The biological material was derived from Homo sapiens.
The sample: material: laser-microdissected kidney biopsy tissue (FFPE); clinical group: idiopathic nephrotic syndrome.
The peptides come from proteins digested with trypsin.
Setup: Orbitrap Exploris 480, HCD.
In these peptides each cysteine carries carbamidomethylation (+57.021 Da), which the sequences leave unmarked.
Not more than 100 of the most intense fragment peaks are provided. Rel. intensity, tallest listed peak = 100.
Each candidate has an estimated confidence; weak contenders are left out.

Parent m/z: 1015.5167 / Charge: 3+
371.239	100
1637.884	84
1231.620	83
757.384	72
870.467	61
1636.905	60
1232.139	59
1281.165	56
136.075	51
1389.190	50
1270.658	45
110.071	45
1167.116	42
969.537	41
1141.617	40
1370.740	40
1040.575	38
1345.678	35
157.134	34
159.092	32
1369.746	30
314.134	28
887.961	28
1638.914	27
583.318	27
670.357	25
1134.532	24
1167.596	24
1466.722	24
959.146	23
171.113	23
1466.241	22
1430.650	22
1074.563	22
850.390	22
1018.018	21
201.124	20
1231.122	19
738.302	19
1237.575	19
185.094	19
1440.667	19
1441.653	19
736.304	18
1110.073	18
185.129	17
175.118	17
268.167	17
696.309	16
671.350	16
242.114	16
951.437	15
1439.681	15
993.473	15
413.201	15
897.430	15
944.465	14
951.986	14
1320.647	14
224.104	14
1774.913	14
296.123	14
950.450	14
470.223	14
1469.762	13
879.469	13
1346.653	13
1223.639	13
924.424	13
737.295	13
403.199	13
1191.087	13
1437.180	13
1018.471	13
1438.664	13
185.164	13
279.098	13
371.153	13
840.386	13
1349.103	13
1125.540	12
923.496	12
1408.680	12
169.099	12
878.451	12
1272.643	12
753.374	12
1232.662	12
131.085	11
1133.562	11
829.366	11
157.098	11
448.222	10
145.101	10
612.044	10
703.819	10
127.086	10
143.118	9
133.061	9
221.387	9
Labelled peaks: none
Hits: unidentified